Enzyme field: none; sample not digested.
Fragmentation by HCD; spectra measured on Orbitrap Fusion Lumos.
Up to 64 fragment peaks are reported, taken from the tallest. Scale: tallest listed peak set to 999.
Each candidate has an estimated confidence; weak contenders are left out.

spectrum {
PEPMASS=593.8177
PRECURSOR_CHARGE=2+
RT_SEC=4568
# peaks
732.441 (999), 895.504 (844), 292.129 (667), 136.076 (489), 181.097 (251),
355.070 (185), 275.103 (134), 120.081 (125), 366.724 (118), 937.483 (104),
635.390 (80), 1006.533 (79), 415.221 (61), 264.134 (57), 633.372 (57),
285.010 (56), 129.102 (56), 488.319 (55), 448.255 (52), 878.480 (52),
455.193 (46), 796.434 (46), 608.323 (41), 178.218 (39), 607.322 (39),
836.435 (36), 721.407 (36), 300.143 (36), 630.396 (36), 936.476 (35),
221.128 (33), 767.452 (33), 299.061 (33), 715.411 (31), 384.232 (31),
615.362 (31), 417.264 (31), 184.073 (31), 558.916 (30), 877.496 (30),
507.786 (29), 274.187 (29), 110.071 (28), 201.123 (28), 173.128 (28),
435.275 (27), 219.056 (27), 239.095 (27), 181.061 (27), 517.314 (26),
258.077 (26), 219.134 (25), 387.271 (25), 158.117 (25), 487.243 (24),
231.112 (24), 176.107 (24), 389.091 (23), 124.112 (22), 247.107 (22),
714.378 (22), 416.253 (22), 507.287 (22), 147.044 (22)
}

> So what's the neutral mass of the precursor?
1185.621 Da, calculated as (m/z − 1.00728) × 2.

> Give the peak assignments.
y2: 274.187
y3: 387.271
y4: 488.319
y5: 635.390
y6: 732.441
y6^2+: 366.724
y7: 895.504
y7^2+: 448.255
b2: 292.129
b3: 455.193
y6-NH3: 715.411
y7-H2O: 877.496
y7-NH3: 878.480
y8-NH3: 1006.533
b2-NH3: 275.103
a2: 264.134
PFTLR internal: 615.362
Imm-F: 120.081
Imm-Y: 136.076

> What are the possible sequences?
YQYPFTLRV (prob. 0.99)

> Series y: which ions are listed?
y2, y3, y4, y5, y6 and y7.

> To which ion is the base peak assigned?
The m/z 732.441 peak is y6, meaning the last 6 residues (PFTLRV), charge 1+.

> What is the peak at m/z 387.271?
m/z 387.271 is identified as y3, representing the last 3 residues (LRV), charge 1+.